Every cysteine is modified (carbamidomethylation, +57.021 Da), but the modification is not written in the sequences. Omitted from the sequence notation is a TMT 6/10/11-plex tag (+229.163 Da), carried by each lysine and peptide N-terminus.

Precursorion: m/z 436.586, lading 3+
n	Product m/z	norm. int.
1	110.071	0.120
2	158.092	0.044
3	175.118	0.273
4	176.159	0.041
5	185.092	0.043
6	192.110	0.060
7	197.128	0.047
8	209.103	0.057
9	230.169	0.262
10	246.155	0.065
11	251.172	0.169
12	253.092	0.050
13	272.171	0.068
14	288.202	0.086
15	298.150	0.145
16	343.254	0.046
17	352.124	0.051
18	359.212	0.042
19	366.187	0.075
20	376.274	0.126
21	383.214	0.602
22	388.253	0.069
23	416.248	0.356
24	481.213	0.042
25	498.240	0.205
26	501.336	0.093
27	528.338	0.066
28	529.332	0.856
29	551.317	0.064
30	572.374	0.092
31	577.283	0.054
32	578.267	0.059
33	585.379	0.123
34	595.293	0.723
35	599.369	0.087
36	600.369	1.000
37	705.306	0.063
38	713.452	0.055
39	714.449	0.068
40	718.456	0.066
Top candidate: WLAIPDHAR
Certainty: very strong
Backbone bonds with an ion: 8 of 8
Species: Felis catus
Observed mass: 1306.736 Da
Peak identities:
- 110.071: immonium H
- 158.092: y1-NH3
- 175.118: y1
- 192.110: y3^2+
- 209.103: internal-HA
- 230.169: intact tag
- 246.155: y2
- 253.092: internal-DH
- 298.150: y5^2+
- 366.187: y3-NH3
- 383.214: y3
- 388.253: a1
- 416.248: b1
- 481.213: y4-NH3
- 498.240: y4
- 501.336: a2
- 529.332: b2
- 572.374: a3
- 577.283: y5-H2O
- 578.267: y5-NH3
- 595.293: y5
- 600.369: b3
- 713.452: b4

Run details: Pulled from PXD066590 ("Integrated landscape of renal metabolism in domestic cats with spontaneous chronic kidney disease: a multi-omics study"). Biological source: Felis catus. Conditions of this sample: material: kidney cortex. Proteins were proteolysed with trypsin. Analysis was carried out on Orbitrap Fusion Lumos.